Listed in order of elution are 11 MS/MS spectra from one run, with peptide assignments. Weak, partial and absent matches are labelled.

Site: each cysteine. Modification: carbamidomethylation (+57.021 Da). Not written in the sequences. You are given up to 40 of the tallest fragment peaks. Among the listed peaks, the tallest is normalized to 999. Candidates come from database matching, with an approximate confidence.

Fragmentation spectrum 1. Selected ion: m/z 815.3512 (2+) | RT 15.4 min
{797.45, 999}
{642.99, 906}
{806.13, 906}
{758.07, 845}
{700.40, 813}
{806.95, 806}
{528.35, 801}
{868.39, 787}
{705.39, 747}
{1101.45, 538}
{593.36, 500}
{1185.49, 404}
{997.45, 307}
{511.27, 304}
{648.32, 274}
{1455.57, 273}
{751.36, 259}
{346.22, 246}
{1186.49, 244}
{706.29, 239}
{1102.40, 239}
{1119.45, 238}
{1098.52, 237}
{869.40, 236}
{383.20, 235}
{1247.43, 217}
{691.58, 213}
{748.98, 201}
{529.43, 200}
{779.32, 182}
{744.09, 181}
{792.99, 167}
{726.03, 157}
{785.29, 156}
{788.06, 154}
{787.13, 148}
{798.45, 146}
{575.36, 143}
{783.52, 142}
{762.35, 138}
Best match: DDDVSTEYGHQAHR - very strong, 99%
Neutral mass: 1628.688 Da | Peptide ends: one end was not made by the enzyme
Fragment assignments: 346.22 b3, 383.20 y3, 511.27 y4, 593.36 y10++, 642.99 y11++, 648.32 y5, 700.40 y12++, 705.39 y6, 706.29 y6 isotope, 748.98 y13-H2O++, 758.07 y13++, 762.35 b7, 806.13 parent-H2O++, 868.39 y7, 869.40 y7 isotope, 997.45 y8, 1098.52 y9, 1101.45 b10-H2O, 1102.40 b10-H2O isotope, 1119.45 b10, 1185.49 y10, 1186.49 y10 isotope, 1247.43 b11, 1455.57 b13

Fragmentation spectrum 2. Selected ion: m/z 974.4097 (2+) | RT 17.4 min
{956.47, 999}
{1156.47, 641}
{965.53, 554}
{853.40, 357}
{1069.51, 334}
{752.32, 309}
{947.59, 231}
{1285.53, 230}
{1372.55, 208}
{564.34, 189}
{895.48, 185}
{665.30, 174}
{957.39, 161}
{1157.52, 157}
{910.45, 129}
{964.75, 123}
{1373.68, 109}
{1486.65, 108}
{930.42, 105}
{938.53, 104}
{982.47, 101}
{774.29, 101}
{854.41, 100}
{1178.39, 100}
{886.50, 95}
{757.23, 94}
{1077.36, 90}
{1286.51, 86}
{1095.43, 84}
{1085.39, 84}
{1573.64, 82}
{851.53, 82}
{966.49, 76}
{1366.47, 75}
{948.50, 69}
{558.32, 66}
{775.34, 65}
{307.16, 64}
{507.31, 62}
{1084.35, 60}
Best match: GTDSNSTESSETSTGSLCK - very strong, 98%
Neutral mass: 1946.805 Da | Peptide ends: one end was not made by the enzyme
Fragment assignments: 307.16 y2, 507.31 y4, 564.34 y5, 665.30 y6, 752.32 y7, 774.29 b8-H2O, 853.40 y8, 854.41 y8 isotope, 886.50 y17-H2O++, 895.48 y17++, 965.53 parent-H2O++, 982.47 y9, 1069.51 y10, 1077.36 b11-H2O, 1095.43 b11, 1156.47 y11, 1157.52 y11 isotope, 1178.39 b12-H2O, 1285.53 y12, 1286.51 y12 isotope, 1366.47 b14-H2O

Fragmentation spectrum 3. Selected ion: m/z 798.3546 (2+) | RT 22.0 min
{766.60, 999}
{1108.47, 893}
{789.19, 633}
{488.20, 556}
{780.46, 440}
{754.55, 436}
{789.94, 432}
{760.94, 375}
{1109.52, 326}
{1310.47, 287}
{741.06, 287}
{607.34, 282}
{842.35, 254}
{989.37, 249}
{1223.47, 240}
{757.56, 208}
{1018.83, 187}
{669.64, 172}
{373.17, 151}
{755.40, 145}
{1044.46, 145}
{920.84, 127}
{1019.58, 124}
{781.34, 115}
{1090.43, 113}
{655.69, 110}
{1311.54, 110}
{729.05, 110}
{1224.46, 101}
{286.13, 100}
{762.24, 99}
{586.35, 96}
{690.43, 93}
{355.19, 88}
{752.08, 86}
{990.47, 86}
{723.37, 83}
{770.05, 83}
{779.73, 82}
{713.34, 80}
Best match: DKEDPQEM[+15.9949]PHSPLG - very strong, 99%
Neutral mass: 1594.695 Da | Peptide ends: one end was not made by the enzyme
Fragment assignments: 286.13 y3, 355.19 b3-H2O or y4-H2O, 373.17 b3 or y4, 488.20 b4, 607.34 y6, 713.34 b6, 741.06 y13++, 754.55 y7, 755.40 y7 isotope, 760.94 b13++, 789.19 parent-H2O++, 842.35 b7, 989.37 b8, 990.47 b8 isotope, 1090.43 y10-H2O, 1108.47 y10, 1109.52 y10 isotope, 1223.47 y11 or b10, 1310.47 b11, 1311.54 b11 isotope

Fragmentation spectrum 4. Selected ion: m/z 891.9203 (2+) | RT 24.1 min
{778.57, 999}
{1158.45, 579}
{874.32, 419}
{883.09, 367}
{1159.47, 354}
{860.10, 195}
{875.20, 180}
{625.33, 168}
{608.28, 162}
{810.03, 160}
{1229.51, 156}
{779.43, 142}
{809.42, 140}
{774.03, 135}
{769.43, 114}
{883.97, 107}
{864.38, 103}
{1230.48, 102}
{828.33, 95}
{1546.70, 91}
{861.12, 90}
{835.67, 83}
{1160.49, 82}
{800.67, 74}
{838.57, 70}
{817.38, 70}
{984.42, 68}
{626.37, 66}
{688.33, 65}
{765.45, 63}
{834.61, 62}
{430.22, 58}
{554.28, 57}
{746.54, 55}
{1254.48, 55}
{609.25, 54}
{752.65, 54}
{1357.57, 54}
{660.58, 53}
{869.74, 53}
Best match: LNPTGAAPAGCAAHSAVAM[+15.9949] - strong, 90%
Neutral mass: 1781.826 Da | Peptide ends: one end was not made by the enzyme
Fragment assignments: 554.28 b6, 608.28 b7-NH3, 609.25 b7-NH3 isotope, 625.33 b7, 626.37 b7 isotope, 769.43 y17-H2O++, 774.03 b17++, 778.57 y17++, 809.42 b18++, 835.67 y18++, 883.09 parent-H2O++, 1158.45 y12, 1159.47 y12 isotope, 1229.51 y13, 1230.48 y13 isotope, 1357.57 y15, 1546.70 b17

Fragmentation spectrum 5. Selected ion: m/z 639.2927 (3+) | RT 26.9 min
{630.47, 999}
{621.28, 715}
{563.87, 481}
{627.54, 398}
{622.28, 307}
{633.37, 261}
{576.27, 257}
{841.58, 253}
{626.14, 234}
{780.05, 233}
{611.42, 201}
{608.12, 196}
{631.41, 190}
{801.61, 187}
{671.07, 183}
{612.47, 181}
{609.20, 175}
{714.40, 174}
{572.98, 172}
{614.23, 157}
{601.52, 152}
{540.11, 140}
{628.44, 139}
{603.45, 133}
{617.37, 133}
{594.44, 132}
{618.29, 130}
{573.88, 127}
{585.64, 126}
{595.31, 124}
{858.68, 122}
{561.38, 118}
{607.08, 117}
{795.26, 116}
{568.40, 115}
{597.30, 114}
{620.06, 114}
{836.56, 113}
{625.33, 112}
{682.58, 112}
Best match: no confident match
Neutral mass: 1914.856 Da

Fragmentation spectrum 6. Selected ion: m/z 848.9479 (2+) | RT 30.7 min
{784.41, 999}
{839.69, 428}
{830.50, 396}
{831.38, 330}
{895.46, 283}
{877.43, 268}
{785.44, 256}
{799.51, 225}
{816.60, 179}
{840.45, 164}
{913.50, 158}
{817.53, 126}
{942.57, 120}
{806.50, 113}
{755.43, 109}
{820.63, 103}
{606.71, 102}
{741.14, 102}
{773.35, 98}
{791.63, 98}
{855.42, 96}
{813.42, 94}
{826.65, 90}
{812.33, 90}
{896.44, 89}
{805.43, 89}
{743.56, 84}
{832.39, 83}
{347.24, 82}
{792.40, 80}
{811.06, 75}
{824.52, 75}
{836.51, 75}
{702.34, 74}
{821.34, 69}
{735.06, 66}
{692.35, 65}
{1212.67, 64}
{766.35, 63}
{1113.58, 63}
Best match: IDAVIATASAPPSSSPGR - strong, 90%
Neutral mass: 1695.881 Da | Peptide ends: one end was not made by the enzyme
Fragment assignments: 735.06 y16++, 755.43 b8, 766.35 y8-H2O, 784.41 y8, 785.44 y8 isotope, 824.52 b9-H2O, 839.69 parent-H2O++, 855.42 y9, 895.46 b10-H2O, 896.44 b10-H2O isotope, 913.50 b10, 942.57 y10

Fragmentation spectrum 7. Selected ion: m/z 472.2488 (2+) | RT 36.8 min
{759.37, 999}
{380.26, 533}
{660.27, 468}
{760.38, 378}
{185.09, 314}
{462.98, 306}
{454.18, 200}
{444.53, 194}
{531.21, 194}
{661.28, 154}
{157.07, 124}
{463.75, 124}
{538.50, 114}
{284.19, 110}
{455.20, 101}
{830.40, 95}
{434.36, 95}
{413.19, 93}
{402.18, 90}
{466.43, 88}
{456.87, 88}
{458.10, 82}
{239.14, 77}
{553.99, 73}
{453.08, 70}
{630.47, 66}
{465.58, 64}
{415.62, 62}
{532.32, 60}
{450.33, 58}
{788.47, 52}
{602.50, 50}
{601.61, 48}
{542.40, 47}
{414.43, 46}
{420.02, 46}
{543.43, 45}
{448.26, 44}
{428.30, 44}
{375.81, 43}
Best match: LAVEEFVH - very strong, 99%
Neutral mass: 942.483 Da | Peptide ends: one end was not made by the enzyme
Fragment assignments: 157.07 a2, 185.09 b2, 284.19 b3, 380.26 y6++, 402.18 y3, 413.19 b4, 415.62 y7++, 462.98 parent-H2O++, 531.21 y4, 532.32 y4 isotope, 542.40 b5, 660.27 y5, 661.28 y5 isotope, 759.37 y6, 760.38 y6 isotope, 788.47 b7, 830.40 y7

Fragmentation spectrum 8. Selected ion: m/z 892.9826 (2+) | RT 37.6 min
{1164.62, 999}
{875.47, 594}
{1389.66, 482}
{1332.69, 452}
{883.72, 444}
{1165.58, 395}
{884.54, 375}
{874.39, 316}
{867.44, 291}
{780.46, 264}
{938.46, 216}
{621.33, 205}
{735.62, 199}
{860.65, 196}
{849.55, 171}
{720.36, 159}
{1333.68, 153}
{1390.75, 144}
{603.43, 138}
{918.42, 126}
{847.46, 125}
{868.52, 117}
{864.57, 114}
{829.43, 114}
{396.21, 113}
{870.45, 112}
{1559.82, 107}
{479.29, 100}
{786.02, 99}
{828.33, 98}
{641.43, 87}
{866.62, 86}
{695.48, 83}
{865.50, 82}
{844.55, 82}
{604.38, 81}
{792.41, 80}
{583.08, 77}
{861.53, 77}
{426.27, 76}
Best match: QGLGPPAPEAPELGGPGLK - strong, 90%
Neutral mass: 1783.951 Da | Peptide ends: one end was not made by the enzyme
Fragment assignments: 396.21 y4-H2O, 583.08 y12++, 603.43 b7-H2O, 621.33 b7, 641.43 y7, 829.43 b9-H2O, 847.46 b9, 849.55 y9-H2O, 867.44 y9, 868.52 y9 isotope, 883.72 parent-H2O++, 918.42 b10, 938.46 y10, 1164.62 y12, 1165.58 y12 isotope, 1332.69 y14, 1333.68 y14 isotope

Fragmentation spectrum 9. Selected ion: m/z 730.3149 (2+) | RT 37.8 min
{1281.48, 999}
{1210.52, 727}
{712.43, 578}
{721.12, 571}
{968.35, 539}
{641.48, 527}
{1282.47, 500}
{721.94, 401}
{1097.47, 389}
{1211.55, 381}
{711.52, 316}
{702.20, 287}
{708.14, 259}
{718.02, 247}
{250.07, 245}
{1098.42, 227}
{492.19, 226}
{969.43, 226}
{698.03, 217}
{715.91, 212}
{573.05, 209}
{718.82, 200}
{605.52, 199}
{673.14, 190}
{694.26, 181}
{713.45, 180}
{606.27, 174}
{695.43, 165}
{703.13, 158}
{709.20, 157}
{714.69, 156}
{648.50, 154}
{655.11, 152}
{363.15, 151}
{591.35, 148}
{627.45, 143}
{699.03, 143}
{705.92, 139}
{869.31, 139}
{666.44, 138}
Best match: YYEHEFVELAC - very strong, 99%
Neutral mass: 1458.615 Da | Peptide ends: one end was not made by the enzyme
Fragment assignments: 250.07 y2, 363.15 y3, 492.19 y4, 591.35 y5, 641.48 b10++, 694.26 a5, 721.12 parent-H2O++, 869.31 b6, 968.35 b7, 969.43 b7 isotope, 1097.47 b8, 1098.42 b8 isotope, 1210.52 b9, 1211.55 b9 isotope, 1281.48 b10, 1282.47 b10 isotope

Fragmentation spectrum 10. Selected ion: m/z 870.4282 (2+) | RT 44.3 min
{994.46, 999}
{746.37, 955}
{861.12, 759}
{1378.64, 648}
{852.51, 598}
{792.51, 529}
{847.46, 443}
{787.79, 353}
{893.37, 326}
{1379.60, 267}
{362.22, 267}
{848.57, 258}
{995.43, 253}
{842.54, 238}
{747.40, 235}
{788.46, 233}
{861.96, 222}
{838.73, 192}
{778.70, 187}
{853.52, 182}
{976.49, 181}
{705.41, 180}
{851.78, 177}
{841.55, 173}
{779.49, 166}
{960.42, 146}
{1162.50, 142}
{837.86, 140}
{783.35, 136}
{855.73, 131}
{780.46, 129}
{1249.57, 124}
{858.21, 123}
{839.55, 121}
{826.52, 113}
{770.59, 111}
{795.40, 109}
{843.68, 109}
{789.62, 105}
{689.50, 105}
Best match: DPSETHILTPASEPVF - strong, 90%
Neutral mass: 1738.842 Da | Peptide ends: one end was not made by the enzyme
Fragment assignments: 362.22 y3, 746.37 y7, 747.40 y7 isotope, 787.79 b15++, 847.46 y8, 848.57 y8 isotope, 861.12 parent-H2O++, 893.37 b8, 960.42 y9, 976.49 b9-H2O, 994.46 b9, 995.43 b9 isotope, 1162.50 b11, 1249.57 b12, 1378.64 b13, 1379.60 b13 isotope

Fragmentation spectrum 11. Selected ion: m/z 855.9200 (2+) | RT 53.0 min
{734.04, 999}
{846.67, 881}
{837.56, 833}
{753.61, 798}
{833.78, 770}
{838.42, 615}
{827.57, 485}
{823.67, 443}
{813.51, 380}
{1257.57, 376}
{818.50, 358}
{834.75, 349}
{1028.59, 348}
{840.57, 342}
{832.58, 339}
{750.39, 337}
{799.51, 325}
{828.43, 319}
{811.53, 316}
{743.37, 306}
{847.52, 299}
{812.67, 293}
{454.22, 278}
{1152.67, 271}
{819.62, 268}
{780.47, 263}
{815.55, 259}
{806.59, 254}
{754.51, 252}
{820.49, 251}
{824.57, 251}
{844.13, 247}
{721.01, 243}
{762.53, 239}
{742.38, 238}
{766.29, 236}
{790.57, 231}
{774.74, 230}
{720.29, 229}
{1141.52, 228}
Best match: DEPLDITALM[+15.9949]AAIQHG - strong, 90%
Neutral mass: 1709.825 Da | Peptide ends: one end was not made by the enzyme
Fragment assignments: 454.22 y4, 734.04 y14++, 743.37 y7, 766.29 b7-H2O, 818.50 b15++, 846.67 parent-H2O++, 1028.59 y10, 1141.52 y11, 1257.57 b12

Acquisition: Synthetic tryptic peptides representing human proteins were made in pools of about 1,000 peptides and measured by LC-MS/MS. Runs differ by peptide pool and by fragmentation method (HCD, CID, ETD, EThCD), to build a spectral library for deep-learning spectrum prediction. The sample: run type: standard; material: synthetic tryptic peptide pool. Note that the data were acquired on Orbitrap Fusion ETD with CID fragmentation. Fragments were measured at unit resolution, so match them within 0.5 m/z. Origin: chemical peptide synthesis.